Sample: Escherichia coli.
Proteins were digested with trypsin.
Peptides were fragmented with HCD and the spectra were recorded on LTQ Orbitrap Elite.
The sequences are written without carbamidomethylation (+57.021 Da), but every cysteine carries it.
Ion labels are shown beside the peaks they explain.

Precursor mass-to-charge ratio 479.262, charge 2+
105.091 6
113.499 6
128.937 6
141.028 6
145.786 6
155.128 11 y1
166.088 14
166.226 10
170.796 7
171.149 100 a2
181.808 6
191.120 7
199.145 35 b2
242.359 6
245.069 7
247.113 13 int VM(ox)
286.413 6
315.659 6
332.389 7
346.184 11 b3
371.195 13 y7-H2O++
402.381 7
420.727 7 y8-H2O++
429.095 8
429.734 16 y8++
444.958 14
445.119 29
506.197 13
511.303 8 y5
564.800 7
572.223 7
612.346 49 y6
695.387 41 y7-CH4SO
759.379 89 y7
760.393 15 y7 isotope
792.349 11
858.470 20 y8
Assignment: VVM(ox)TADAVK(+8)
Confidence: almost certain
Also possible: none
Chemical formula: C34[13C]6H72N8[15N]2O14S; Matched intensity: 68%; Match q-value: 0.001; Protein match: Large ribosomal subunit protein uL4 (rplD, P60725); Position in protein: 186-194; Species: Escherichia coli